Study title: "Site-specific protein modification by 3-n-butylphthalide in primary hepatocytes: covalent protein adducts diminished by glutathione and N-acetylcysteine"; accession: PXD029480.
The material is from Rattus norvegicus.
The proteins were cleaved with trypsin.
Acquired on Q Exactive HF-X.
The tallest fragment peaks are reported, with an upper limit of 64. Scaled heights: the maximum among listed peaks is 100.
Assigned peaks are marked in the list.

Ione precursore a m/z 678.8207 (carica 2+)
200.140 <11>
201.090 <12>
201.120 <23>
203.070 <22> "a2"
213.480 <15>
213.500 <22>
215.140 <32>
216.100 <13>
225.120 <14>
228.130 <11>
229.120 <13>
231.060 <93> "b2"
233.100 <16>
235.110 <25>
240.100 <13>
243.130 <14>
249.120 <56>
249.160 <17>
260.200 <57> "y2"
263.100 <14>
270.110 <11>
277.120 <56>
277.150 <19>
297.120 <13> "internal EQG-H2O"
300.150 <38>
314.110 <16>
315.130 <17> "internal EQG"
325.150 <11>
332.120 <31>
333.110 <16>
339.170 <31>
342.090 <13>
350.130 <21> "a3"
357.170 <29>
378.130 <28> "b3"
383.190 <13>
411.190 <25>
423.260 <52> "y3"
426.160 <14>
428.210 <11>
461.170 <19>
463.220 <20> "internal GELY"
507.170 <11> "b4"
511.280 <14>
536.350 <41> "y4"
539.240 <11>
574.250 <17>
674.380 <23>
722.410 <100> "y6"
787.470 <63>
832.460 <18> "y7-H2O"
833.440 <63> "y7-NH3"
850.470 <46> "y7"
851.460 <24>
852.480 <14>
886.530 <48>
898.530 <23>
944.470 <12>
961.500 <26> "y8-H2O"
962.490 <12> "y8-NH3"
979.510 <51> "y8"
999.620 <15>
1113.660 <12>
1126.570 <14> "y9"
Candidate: N[Deamidated]DFEQGELYLK (98%)
Modifications: deamidation on N1
Elemental formula: C61H89N13O22
Monoisotopic mass: 1355.6245 Da
Mass error: +1.7 ppm
Share of listed intensity explained: 43%
Cleavages seen: 7 of 10
From protein: Serine beta-lactamase-like protein LACTB, mitochondrial (Lactb, D3ZFJ6)
Location: 288-298
Order not fixed by the main ion series: N1-D2, G6-E7, L10-K11